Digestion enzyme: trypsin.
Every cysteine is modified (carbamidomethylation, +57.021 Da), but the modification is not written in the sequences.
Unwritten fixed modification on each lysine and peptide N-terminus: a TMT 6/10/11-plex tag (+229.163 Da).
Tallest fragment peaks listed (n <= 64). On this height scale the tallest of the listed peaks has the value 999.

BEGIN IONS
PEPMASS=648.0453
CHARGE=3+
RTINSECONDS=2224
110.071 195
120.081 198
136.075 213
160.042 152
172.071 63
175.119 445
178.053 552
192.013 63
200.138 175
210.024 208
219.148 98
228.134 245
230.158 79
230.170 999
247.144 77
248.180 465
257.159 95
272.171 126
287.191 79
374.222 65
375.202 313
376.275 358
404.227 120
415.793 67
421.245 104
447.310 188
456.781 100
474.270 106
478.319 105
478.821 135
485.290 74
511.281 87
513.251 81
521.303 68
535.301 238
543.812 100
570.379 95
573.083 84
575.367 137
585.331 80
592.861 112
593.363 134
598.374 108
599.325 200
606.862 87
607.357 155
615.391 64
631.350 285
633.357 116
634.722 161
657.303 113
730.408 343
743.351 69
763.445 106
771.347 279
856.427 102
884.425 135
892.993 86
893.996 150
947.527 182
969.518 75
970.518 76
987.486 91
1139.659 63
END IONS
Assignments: whole tag = 230.170 | b1 = 287.191 | y1 = 376.275 | b5²⁺ = 478.319 | b3 = 485.290 | a4 = 570.379 | b4 = 598.374 | b7²⁺ = 606.862 | y3 = 633.357 | y4 = 730.408 | y6 = 987.486
Leading candidate: GPTIKPCPPCK
Est. probability: 90%
Chemical formula: C78[13C]12H151N18[15N]3O21S2
Mass error: -0.4 ppm